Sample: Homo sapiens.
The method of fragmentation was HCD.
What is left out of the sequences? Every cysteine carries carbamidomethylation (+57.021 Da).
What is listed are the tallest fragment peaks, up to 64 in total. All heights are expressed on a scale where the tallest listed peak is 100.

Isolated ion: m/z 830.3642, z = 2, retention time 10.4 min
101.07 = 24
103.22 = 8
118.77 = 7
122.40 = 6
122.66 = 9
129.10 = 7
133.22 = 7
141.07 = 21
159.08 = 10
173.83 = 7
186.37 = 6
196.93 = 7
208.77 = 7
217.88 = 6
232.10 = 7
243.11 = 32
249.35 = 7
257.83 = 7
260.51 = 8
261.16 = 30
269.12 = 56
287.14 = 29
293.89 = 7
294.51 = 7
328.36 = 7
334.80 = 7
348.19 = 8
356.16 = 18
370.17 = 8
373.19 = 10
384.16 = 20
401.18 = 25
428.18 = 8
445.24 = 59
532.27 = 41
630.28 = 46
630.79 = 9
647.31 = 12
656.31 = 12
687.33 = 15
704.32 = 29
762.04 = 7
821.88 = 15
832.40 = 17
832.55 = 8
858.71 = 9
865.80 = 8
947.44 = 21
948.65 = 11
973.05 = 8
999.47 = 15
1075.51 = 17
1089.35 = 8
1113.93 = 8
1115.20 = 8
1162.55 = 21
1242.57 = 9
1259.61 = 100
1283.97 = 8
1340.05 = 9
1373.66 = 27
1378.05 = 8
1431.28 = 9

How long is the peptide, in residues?
Its length is 17 residues.

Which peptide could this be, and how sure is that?
#1 GTQNPSQDQGN[Deamidated]SPSGKG: near certain

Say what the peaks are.
101.07,immonium Q
141.07,b2-H2O+
159.08,b2+
261.16,y3+
269.12,b3-H2O+
287.14,b3+
348.19,y4+
384.16,b4-NH3+
401.18,b4+
445.24,y5+
532.27,y6+
630.28,y13++
647.31,y7+
704.32,y8+

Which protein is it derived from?
Semenogelin-2 (SEMG2, Q02383), residues 138 to 154; it is shared, with other genes numbering 1.

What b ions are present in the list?
b2, b3 and b4.

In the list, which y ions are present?
y3, y4, y5, y6, y7, y8 and y13.

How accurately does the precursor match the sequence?
Theoretical m/z = 830.3639, thus error = +0.4 ppm.